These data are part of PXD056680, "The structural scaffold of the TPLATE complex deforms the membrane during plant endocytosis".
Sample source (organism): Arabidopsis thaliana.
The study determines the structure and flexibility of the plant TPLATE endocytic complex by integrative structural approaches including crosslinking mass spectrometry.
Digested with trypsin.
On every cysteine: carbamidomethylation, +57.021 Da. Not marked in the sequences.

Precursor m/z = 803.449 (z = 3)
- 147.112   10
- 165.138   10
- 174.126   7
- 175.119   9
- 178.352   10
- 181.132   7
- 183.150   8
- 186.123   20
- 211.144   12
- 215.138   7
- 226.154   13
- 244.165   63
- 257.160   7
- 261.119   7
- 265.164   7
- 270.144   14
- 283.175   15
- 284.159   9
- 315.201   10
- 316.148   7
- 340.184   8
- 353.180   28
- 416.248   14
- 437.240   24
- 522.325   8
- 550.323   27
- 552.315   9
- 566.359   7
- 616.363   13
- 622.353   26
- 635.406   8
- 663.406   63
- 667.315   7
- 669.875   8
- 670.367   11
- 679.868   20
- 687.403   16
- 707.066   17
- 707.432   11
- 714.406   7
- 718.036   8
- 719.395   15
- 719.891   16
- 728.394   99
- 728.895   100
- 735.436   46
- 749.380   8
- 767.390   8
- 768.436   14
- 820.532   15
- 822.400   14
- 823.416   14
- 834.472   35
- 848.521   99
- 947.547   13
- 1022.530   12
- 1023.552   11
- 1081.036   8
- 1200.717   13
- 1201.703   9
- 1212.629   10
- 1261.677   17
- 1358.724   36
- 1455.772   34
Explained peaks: 147.112 (y1 +K) | 244.165 (y2 +P) | 315.201 (y3 +A) | 416.248 (y4 +T) | 616.363 (y6 +SI) | 687.403 (y7 +A) | 834.472 (y8 +F) | 947.547 (y9 +I) | 340.184 (b2 +K[+114.0317]P) | 437.240 (b3 +P) | 550.323 (b4 +I) | 226.154 (y2-H2O) | 670.367 (y7-NH3) | 215.138 (a1) | 522.325 (a4) | 270.144 (int. TAP) | 663.406 (int. PPIEIL)
Call: K[+114.0317]PPIEILPPGMSSIFASITAPK [good, 90%]
Calculated monoisotopic mass: 2407.3073 Da; Backbone bonds with an ion: 11 of 21; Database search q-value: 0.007; Observed mass: 2407.325 Da; Order not fixed by the main ion series: K1-P2, E5-S13, S17-I18